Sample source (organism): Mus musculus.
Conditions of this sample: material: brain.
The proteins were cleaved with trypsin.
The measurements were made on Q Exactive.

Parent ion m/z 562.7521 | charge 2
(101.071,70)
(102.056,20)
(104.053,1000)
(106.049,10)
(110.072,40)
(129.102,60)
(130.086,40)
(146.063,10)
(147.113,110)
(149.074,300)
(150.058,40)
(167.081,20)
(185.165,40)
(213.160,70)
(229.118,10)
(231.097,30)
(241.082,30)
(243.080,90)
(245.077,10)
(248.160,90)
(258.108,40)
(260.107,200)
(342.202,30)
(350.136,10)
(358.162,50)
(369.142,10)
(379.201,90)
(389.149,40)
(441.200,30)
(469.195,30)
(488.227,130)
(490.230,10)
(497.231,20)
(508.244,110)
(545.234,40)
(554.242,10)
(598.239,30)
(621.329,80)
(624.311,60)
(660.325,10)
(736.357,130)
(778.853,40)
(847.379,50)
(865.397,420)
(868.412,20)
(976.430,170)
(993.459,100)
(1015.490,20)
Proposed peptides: {"MQEDIEMTK": "99%"}
PTMs: none
Chemical formula: C45H77N11O18S2
Error: +0.6 ppm
Explained intensity: 77%
Bond coverage: 8 of 8
Measured neutral mass: 1123.490 Da
Stretches of unproven order: none
Ions assigned: immonium M 104.05; y7+ 865.40; b2+ 260.11; y8-NH3+ 976.43; y8-H2O++ 488.23; y6+ 736.36; y1+ 147.11; y4+ 508.24; y8+ 993.46; b2-NH3+ 243.08; y2+ 248.16; y3+ 379.20; y5+ 621.33; immonium Q 101.07; y1-H2O+ 129.10; internal EDI 358.16; y7-H2O+ 847.38; y1-NH3+ 130.09; internal QE 258.11; b3+ 389.15; immonium E 102.06; y8++ 497.23; internal DI 229.12; internal ED 245.08; y4-H2O+ 490.23; precursor-NH3++ 554.24